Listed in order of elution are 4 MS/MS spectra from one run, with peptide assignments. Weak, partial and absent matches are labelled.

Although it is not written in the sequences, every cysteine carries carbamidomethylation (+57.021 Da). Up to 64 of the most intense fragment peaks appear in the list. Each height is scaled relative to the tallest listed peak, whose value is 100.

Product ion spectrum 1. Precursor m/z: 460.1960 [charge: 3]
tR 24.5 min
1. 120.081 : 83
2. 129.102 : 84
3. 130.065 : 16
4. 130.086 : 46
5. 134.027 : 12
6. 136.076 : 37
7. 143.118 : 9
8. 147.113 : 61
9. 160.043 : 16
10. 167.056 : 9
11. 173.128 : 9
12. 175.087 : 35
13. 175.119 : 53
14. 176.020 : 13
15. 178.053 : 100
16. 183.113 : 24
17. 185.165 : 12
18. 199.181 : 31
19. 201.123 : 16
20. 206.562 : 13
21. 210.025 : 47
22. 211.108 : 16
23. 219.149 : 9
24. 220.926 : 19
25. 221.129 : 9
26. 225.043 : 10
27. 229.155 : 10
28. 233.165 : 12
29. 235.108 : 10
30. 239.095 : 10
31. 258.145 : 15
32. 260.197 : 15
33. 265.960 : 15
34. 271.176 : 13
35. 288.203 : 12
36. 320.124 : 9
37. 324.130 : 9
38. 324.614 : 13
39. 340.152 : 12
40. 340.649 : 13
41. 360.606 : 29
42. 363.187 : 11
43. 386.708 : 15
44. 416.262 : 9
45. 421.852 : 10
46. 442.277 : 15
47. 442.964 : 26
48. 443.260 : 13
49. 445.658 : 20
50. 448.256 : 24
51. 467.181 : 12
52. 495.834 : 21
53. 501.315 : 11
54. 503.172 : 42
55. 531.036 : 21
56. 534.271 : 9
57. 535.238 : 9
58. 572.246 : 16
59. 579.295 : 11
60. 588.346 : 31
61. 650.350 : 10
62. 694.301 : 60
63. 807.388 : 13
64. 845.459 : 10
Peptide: DGHAWDIGDVQK plus a calcium ion in place of two protons (+37.947 Da), site not determined
Probability: 40%
What each peak is: {"y1": 147.113, "y9 2+": 535.238, "y11 3+": 421.852, "b6 2+": 360.606, "b8 2+": 445.658, "b9 2+": 503.172, "y1-H2O": 129.102, "y1-NH3": 130.086, "y2-NH3": 258.145}

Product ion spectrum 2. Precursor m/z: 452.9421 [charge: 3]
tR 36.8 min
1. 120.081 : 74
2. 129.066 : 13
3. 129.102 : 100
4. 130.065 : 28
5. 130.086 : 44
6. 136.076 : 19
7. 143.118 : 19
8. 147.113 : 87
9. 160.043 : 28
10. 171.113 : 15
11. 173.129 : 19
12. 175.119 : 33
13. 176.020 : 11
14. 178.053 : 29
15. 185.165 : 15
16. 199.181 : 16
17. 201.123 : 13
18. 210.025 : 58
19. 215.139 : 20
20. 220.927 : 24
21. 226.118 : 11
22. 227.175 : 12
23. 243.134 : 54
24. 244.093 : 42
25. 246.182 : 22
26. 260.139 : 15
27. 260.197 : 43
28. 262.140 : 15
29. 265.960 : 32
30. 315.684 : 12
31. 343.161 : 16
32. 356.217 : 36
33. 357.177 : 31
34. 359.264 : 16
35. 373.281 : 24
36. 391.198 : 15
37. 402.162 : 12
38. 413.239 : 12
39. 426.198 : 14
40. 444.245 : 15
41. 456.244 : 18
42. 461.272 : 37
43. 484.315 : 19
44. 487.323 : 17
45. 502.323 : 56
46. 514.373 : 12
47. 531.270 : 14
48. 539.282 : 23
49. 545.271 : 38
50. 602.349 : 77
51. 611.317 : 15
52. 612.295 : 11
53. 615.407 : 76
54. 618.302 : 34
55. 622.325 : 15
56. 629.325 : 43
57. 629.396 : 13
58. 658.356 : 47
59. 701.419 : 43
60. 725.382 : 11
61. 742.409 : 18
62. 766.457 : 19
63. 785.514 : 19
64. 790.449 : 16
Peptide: KVSEQGLIEILK
Probability: 99%
Modifications: none | Chemical formula: C61H109N15O19 | Calculated monoisotopic mass: 1355.8024 Da | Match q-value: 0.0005 | Protein: Programmed cell death protein 5 (PDCD5, O14737) | Residues the ladder does not order: K1-E4
What each peak is: {"y1": 147.113, "y2": 260.197, "y3": 373.281, "y4": 502.323, "y5": 615.407, "y7": 785.514, "b4": 444.245, "b6": 629.325, "b7": 742.409, "y1-H2O": 129.102, "y1-NH3": 130.086, "y4-H2O": 484.315, "b6-H2O": 611.317, "b6-NH3": 612.295, "b7-NH3": 725.382, "internal LIE": 356.217, "internal SEQG": 402.162, "internal GLIE": 413.239}

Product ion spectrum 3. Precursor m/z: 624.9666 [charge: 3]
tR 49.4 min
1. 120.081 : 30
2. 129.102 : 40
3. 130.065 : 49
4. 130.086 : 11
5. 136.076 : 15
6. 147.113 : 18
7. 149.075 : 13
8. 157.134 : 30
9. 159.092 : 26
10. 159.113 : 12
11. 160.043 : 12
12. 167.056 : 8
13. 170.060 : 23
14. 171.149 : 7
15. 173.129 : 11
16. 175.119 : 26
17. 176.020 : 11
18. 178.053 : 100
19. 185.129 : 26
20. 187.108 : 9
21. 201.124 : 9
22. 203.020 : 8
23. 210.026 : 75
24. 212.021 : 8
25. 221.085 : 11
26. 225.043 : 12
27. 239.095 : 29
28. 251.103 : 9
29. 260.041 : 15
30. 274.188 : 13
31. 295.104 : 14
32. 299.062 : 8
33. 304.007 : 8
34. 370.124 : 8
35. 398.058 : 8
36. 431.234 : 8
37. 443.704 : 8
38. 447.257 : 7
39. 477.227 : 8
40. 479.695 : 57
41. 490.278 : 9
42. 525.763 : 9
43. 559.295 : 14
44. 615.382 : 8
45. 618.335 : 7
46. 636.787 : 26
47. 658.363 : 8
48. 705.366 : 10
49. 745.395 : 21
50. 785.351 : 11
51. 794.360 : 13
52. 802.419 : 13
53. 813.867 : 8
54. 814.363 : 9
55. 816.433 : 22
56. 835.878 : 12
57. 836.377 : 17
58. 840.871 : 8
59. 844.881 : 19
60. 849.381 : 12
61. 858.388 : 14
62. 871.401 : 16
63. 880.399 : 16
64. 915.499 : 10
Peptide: IATSLDGFDVASVQQQR + a calcium ion in place of two protons (+37.947 Da) (site open)
Probability: 90%
Protein: Perilipin-3 (PLIN3, O60664)
What each peak is: {"y1": 175.119, "y3": 431.234, "y4": 559.295, "y5": 658.363, "y6": 745.395, "y7": 816.433, "y8": 915.499, "y11 2+": 636.787, "y14 2+": 794.360, "y15 2+": 844.881, "y16 2+": 880.399, "b2": 185.129, "y14-H2O 2+": 785.351, "y15-H2O 2+": 835.878, "y16-H2O 2+": 871.401, "a2": 157.134, "imm(F)": 120.081, "y15-H2O 2+ iso1": 836.377}

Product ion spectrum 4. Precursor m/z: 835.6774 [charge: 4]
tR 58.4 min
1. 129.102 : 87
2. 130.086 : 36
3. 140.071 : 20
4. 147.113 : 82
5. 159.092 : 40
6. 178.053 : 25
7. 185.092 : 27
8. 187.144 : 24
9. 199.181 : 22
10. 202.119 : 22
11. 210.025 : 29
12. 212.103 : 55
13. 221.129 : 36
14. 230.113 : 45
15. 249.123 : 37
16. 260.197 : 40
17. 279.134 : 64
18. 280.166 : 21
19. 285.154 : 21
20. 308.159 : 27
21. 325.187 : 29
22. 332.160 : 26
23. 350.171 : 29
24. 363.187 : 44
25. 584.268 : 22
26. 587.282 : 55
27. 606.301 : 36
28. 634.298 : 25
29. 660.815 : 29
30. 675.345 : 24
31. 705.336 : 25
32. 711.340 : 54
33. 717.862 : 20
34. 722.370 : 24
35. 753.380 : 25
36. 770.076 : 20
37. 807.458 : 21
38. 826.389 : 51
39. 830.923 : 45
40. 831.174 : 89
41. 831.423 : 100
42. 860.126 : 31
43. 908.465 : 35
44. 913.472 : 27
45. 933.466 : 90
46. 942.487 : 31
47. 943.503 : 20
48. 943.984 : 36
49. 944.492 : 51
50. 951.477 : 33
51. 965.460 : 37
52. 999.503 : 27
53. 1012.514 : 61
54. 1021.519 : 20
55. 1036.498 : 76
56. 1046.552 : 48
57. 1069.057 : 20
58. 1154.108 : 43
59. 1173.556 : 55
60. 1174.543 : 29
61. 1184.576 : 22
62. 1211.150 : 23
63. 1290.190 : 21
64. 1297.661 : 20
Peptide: no reliable match

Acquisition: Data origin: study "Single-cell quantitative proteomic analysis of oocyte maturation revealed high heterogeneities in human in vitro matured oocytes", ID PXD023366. Source organism: Homo sapiens. Proteolytic enzyme: trypsin. The instrument in this experiment was Q Exactive HF; ions were fragmented by HCD.